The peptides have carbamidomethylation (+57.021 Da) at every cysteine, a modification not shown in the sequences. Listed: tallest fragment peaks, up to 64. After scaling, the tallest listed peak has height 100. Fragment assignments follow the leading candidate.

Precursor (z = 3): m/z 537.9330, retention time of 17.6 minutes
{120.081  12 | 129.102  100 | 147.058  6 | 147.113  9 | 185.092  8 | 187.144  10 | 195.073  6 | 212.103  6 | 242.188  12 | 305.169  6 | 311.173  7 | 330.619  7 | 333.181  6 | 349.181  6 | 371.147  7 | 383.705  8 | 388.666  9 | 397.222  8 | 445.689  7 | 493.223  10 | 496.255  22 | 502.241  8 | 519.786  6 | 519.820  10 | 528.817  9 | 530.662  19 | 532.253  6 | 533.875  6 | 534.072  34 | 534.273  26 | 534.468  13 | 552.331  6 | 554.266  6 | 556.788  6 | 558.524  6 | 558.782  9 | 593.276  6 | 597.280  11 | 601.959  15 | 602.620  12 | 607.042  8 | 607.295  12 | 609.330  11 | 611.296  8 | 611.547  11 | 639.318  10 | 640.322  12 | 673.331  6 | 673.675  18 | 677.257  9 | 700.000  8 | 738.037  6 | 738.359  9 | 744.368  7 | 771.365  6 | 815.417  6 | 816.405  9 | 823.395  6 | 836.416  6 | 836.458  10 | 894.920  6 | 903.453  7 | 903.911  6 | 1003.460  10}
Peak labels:
349.181 y3 +SSR
496.255 y4 +F
609.330 y5 +L
305.169 y5²⁺
836.458 y7 +NL
677.257 b6
1003.460 b9 +VNL
212.103 b2-H2O
532.253 parent-NH3³⁺
120.081 imm F
Proposed sequence: QTDM[+15.9949]QGVNLLFSSR
Conf.: probable, 90%
Mods: oxidation on M4; Monoisotopic mass: 1610.7723 Da; Precursor mass error: +3.0 ppm; Neutral mass: 1610.777 Da

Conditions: Protease used: trypsin. For these spectra the fragmentation method was HCD.